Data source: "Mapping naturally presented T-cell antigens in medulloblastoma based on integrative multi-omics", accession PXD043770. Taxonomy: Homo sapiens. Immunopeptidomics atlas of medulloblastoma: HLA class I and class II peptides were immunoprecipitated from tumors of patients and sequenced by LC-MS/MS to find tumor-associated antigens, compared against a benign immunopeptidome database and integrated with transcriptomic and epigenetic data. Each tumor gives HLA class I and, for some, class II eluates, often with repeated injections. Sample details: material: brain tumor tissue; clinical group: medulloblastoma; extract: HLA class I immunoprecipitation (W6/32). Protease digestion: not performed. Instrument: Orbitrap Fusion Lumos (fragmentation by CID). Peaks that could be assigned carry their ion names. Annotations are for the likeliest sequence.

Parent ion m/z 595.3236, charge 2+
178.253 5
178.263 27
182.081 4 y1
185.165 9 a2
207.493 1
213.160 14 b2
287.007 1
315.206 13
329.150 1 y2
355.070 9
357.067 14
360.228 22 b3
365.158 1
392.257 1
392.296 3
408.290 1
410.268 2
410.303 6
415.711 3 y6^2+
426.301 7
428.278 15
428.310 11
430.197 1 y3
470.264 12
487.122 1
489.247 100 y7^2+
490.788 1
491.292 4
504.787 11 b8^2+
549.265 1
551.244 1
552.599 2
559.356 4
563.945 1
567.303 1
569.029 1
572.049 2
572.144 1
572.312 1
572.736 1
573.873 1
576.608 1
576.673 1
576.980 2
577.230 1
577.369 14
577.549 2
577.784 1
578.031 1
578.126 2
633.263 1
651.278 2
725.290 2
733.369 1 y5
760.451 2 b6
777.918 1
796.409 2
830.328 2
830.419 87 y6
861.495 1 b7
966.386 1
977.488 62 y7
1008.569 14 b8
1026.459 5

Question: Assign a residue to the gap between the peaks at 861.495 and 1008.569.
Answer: Measured gap 147.074 versus residue mass 147.068: a match to phenylalanine (F).

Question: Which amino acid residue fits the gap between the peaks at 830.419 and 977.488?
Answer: Here the gap is 147.069, a match for phenylalanine (F) with its residue mass of 147.068.

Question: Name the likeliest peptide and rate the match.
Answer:
1. LVFPFRTFY - confident